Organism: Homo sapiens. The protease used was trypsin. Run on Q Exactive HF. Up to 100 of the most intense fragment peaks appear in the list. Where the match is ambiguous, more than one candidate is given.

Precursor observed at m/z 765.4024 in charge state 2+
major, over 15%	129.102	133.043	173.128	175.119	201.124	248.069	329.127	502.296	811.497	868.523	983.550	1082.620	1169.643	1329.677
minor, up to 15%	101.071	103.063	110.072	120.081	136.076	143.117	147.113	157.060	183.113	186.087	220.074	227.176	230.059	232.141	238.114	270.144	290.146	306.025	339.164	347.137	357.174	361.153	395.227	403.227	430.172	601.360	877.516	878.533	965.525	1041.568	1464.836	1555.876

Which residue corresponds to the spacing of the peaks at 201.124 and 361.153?
The gap comes to 160.029. The residue that fits is cysteine (C) with carbamidomethylation, residue mass 160.031.

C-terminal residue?
It is arginine (R).

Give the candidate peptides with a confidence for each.
- TVC[Carbamidomethyl]SVN[Deamidated]GPLVVLDR	0.99

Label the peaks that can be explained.
133.043 is imm C(cam); 173.128 is a2+; 175.119 is y1+; 183.113 is b2-H2O+; 201.124 is b2+; 220.074 is int C[Carbamidomethyl]S-CO; 230.059 is int C[Carbamidomethyl]S-H2O; 248.069 is int C[Carbamidomethyl]S; 290.146 is y2+; 329.127 is int VC[Carbamidomethyl]S-H2O; 347.137 is int VC[Carbamidomethyl]S; 361.153 is b3+; 403.227 is y3+; 430.172 is b4-H2O+; 502.296 is y4+; 601.360 is y5+; 811.497 is y7+; 868.523 is y8+; 965.525 is y9-H2O+; 983.550 is y9+; 1082.620 is y10+; 1169.643 is y11+; 1329.677 is y12+

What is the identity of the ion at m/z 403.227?
The peak at m/z 403.227 comes from y3+, that is, the last 3 residues (LDR), charge 1+.

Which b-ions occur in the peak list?
b2 and b3.

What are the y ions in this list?
y1, y2, y3, y4, y5, y7, y8, y9, y10, y11 and y12.